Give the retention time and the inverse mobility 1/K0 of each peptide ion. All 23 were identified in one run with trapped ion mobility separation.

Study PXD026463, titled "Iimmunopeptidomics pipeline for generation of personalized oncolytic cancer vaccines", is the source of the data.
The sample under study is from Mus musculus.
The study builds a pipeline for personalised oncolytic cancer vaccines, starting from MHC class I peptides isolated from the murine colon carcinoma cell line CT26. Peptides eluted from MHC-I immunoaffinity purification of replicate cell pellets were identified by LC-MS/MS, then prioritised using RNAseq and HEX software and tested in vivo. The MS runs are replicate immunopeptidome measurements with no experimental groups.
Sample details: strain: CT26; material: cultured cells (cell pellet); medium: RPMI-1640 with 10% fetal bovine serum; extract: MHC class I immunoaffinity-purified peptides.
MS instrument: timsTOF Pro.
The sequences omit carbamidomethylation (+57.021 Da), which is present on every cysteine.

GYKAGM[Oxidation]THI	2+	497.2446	2.1	0.884
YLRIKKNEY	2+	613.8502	10.4	0.968
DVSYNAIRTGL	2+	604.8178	20.2	0.921
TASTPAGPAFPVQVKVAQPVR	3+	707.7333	19.8	0.977
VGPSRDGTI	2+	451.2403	11.0	0.780
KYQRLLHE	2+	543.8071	10.6	0.904
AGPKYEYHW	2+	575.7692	13.9	0.943
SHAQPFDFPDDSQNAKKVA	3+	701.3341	15.1	0.904
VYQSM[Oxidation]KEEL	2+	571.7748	11.1	0.887
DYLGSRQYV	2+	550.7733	17.0	0.892
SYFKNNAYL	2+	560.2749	17.4	0.925
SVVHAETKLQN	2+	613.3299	9.8	0.959
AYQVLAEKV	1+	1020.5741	16.3	1.018
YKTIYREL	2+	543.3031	14.2	0.913
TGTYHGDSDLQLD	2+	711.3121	16.0	0.977
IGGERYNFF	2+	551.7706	20.9	0.873
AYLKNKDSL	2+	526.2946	10.1	0.904
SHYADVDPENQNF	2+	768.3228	16.9	1.013
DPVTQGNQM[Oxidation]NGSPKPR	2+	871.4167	9.7	1.111
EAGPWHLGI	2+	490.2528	23.0	0.833
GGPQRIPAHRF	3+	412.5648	9.6	0.740
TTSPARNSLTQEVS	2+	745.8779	13.0	1.036
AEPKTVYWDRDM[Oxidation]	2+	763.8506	13.4	1.040